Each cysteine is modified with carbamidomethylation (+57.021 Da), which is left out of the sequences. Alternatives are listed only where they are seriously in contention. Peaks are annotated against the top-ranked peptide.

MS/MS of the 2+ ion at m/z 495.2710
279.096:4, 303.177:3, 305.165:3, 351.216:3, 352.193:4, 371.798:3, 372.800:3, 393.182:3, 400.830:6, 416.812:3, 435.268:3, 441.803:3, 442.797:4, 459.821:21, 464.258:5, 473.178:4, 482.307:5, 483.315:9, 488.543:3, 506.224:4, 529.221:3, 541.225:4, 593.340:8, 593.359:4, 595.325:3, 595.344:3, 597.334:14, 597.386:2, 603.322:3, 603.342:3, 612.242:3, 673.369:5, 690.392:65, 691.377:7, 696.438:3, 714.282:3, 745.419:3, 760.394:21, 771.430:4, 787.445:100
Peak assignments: y3 at 435.268; y5 at 593.340; y6 at 690.392; y7 at 787.445; y2-NH3 at 305.165; y6-NH3 at 673.369
Call: TTPPSALFR
Est. probability: 95%
Could also be: none close
PTMs: none
Calculated monoisotopic mass: 988.5342 Da
Bonds covered: 4 of 8
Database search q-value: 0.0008
From protein: Oxidoreductase (CCNA_01834, A0A0H3C977)
Taxon: Caulobacter vibrioides
Neutral mass: 988.527 Da
Further peaks fit a co-eluting peptide: NLYDLPPR, 2+, precursor 494.26. Ions: y4 at 482.307; b4 at 506.224; y5 at 597.334; y6 at 760.394

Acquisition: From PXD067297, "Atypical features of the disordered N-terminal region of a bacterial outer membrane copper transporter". The biological material was derived from Caulobacter vibrioides NA1000. Recorded for this sample: strain: NA1000; medium: PYE. The protease here was trypsin. Tandem mass spectra were obtained on timsTOF Pro.